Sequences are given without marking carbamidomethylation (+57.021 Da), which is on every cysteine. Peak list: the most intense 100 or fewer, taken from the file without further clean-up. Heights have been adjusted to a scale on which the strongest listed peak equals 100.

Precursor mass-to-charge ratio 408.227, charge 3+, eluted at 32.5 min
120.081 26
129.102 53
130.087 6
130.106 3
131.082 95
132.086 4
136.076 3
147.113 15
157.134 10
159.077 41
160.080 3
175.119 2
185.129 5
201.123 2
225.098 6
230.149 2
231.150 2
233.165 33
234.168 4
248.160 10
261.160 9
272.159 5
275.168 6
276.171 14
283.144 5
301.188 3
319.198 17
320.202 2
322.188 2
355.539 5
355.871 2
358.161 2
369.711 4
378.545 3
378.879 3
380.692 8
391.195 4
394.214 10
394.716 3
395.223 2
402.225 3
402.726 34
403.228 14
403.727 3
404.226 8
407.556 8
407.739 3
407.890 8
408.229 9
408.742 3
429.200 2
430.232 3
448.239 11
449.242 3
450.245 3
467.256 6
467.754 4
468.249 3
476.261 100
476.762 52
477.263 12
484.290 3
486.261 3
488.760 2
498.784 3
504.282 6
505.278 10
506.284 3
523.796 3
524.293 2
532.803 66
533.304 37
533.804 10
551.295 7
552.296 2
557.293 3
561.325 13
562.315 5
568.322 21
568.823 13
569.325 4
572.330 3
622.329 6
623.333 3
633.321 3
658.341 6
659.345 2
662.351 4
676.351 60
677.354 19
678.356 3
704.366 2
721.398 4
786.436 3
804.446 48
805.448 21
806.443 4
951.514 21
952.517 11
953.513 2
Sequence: SAIFKDLEATK - firm
Mods: none
Molecular formula: C55H91N13O18
Calculated mass: 1221.6605 Da
Explained intensity: 87%
Backbone bonds with an ion: 10 of 10
Measured neutral mass: 1221.659 Da
Stretches of unproven order: none
Fragment ions: 147.113 -> y1 +K; 248.160 -> y2 +T; 319.198 -> y3 +A; 448.239 -> y4 +E; 561.325 -> y5 +L; 676.351 -> y6 +D; 804.446 -> y7 +K; 402.726 -> y7++; 951.514 -> y8 +F; 476.261 -> y8++; 532.803 -> y9++ +I; 355.539 -> y9+++; 568.322 -> y10++ +A; 159.077 -> b2 +SA; 272.159 -> b3 +I; 662.351 -> b6 +FKD; 129.102 -> y1-H2O; 130.087 -> y1-NH3; 230.149 -> y2-H2O; 301.188 -> y3-H2O; 430.232 -> y4-H2O; 658.341 -> y6-H2O; 786.436 -> y7-H2O; 394.214 -> y7-NH3++; 467.256 -> y8-H2O++; 523.796 -> y9-H2O++; 131.082 -> a2; 402.225 -> p-H2O+++; 408.229 -> p+++; 157.134 -> internal AI-CO; 185.129 -> internal AI; 233.165 -> internal IF-CO; 261.160 -> internal IF; 276.171 -> internal FK; 358.161 -> internal DLE; 391.195 -> internal FKD; 429.200 -> internal DLEA; 504.282 -> internal IFKD; 120.081 -> imm F; 130.106 -> y1-H2O isotope; 132.086 -> a2 isotope; 160.080 -> b2 isotope; 234.168 -> internal IF-CO isotope; 320.202 -> y3 isotope; 355.871 -> y9+++ isotope; 394.716 -> y7-NH3++ isotope; 403.228 -> y7++ isotope; 403.727 -> y7++ 2nd isotope; 449.242 -> y4 isotope; 467.754 -> y8-H2O++ isotope; 476.762 -> y8++ isotope; 477.263 -> y8++ 2nd isotope; 524.293 -> y9-H2O++ isotope; 533.304 -> y9++ isotope; 533.804 -> y9++ 2nd isotope; 568.823 -> y10++ isotope; 569.325 -> y10++ 2nd isotope; 659.345 -> y6-H2O isotope; 677.354 -> y6 isotope; 678.356 -> y6 2nd isotope; 805.448 -> y7 isotope; 952.517 -> y8 isotope; 953.513 -> y8 2nd isotope

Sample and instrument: The sample: run type: standard. How were the ions fragmented? By HCD. Source: synthetic peptides.